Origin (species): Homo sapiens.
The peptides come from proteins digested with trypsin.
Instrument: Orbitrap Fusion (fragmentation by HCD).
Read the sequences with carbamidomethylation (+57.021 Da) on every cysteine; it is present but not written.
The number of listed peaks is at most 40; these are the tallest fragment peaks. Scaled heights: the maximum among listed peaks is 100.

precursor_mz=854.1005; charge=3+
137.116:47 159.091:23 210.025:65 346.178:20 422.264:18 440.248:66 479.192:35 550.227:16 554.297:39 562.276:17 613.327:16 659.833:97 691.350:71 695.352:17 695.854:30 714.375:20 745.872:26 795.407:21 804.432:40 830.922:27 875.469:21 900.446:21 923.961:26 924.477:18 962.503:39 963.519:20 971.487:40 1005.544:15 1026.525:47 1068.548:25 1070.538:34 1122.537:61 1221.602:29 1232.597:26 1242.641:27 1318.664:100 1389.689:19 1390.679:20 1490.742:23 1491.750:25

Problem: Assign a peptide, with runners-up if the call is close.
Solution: K(+8.01)VWYEWAVTAPVCSAIHNPTGR(+10.01)
Estimated probability: 99%

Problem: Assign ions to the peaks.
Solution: 1318.664 = y12, 659.833 = y12^2, 691.350 = y6, 440.248 = y4, 1122.537 = y10, 971.487 = b7, 804.432 = y7, 554.297 = y5, 962.503 = y9, 479.192 = internal-WYE, 1070.538 = b8, 1221.602 = y11, 830.922 = y16^2, 1242.641 = b10, 745.872 = y14^2, 923.961 = y17^2, 1491.750 = y14 isotope, 1490.742 = y14, 159.091 = W immonium, 900.446 = b6, 875.469 = y8, 795.407 = y15^2, 346.178 = y6^2, 714.375 = b5, 1389.689 = y13, 422.264 = b3, 695.352 = y13^2, 550.227 = internal-YEWA

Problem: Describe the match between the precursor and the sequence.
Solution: Referenced to the computed m/z of 854.1010, the error is -0.6 ppm.